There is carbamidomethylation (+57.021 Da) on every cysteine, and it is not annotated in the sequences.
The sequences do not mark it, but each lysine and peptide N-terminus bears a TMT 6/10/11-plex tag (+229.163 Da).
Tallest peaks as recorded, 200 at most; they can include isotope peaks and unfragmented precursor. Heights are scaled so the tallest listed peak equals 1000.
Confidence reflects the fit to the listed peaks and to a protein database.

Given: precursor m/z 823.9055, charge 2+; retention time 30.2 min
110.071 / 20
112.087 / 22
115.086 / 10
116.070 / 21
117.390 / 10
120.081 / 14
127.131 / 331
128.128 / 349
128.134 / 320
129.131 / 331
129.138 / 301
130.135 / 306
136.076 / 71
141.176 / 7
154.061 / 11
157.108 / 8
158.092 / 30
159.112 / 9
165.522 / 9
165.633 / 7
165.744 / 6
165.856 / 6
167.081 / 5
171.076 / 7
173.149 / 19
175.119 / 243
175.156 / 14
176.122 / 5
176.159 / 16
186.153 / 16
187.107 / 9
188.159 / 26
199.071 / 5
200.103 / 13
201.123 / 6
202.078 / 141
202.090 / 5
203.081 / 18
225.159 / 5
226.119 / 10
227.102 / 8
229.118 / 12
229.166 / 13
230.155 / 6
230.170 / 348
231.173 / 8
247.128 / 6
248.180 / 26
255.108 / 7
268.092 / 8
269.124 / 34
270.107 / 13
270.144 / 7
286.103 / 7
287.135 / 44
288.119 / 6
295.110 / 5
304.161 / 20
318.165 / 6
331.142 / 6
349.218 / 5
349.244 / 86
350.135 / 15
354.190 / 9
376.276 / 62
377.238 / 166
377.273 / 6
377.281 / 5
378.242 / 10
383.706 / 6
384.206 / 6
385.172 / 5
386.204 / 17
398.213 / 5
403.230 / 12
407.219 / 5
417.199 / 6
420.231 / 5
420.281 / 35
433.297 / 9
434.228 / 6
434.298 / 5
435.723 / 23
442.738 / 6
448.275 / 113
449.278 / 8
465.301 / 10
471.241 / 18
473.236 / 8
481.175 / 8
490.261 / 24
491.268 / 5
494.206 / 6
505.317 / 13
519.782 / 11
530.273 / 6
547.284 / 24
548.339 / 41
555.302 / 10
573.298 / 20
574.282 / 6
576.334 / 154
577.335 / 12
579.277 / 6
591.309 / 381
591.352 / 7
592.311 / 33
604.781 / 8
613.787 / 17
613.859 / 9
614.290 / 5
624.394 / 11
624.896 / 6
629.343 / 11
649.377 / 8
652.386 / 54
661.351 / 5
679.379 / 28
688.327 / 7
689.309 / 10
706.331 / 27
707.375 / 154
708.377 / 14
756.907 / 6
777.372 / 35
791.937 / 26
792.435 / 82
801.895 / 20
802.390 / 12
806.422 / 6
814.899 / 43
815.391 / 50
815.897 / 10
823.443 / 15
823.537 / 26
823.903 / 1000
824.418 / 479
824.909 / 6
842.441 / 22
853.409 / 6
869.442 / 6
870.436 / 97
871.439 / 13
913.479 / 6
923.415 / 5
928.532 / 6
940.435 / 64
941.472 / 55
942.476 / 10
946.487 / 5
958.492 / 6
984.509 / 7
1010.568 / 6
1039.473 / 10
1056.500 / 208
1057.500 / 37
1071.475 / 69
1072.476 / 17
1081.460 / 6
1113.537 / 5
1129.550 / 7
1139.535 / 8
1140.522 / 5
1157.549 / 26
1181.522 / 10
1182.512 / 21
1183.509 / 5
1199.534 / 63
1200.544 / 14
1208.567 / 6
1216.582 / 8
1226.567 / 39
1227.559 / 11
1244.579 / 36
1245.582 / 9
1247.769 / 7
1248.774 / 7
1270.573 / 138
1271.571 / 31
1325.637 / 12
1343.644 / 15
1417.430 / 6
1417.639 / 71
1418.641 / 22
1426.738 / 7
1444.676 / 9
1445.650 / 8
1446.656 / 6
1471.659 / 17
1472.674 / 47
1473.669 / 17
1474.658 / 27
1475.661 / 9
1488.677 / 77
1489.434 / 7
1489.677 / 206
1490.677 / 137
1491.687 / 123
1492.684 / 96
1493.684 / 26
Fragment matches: y_1 +R 175.12, y_2 +E 304.16, y_3 +V 403.23, y_4 +S 490.26, y_5 +T 591.31, y_6 +D 706.33, y_7 +A 777.37, y_8 +Y 940.44, y_9 +M 1071.48, y_10 +Q 1199.53, y_11 +A 1270.57, b_1 +F 377.24, b_2 +A 448.28, b_3 +Q 576.33, b_4 +M 707.38, b_5 +Y 870.44, b_6 +A 941.47, b_7 +D 1056.50, b_8 +T 1157.55, b_9 +S 1244.58, b_10 +V 1343.64, y_1-H2O 157.11, y_1-NH3 158.09, y_2-NH3 287.14, y_3-NH3 386.20, y_4-NH3 473.24, y_5-H2O 573.30, y_5-NH3 574.28, y_6-H2O 688.33, y_6-NH3 689.31, y_8-NH3 923.42, y_10-H2O 1181.52, y_10-NH3 1182.51, b_5-NH3 853.41, b_7-NH3 1039.47, b_8-H2O 1139.54, b_8-NH3 1140.52, b_9-H2O 1226.57, b_10-H2O 1325.64, a_1 349.24, a_2 420.28, a_3 548.34, a_4 679.38, a_5 842.44, a_6 913.48, a_8 1129.55, a_9 1216.58, prec-H2O^2 814.90, prec-NH3^2 815.39, prec^2 823.90, int. SV-CO 159.11, int. SV 187.11, int. AQ 200.10, int. VE-CO 201.12, int. VE 229.12, int. ADT-H2O 270.11, int. ADT 288.12, int. MY 295.11, int. AQM 331.14, int. YAD 350.14, int. TSVE 417.20, int. MYAD 481.18, int. AQMY 494.21, immonium R-NH3 112.09, immonium F 120.08, immonium Y 136.08, tag ion 230.17, reporter ion 127.13, reporter ion 128.13, reporter ion 128.13, reporter ion 129.13, reporter ion 129.14, reporter ion 130.14, y_1 13C 176.12, tag ion 13C 231.17, b_1 13C 378.24, b_2 13C 449.28, y_4 13C 491.27, b_3 13C 577.34, y_5 13C 592.31, b_4 13C 708.38, prec-NH3^2 13C 815.90, b_5 13C 871.44, b_6 13C 942.48, b_7 13C 1057.50, y_9 13C 1072.48, y_10-NH3 13C 1183.51, y_10 13C 1200.54, b_9 13C 1245.58, y_11 13C 1271.57
Best match: FAQMYADTSVER, confident, 99%
PTMs: only the fixed ones
Elemental formula: C69[13C]4H112N17[15N]O23S
Calculated mass: 1645.7973 Da
Error: -0.5 ppm
Backbone bonds with an ion: 11 of 11
Precursor neutral mass: 1645.796 Da
Specificity: one end was not made by the enzyme

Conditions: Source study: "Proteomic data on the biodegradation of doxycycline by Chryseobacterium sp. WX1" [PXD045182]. Taxonomy: Chryseobacterium sp. P567. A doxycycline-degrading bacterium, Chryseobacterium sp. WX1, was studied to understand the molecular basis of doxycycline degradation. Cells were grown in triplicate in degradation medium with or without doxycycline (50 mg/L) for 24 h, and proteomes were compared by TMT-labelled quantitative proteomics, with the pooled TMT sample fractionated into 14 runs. Proteolysis was carried out with trypsin. Precursors were fragmented using HCD; instrument: Orbitrap Exploris 480.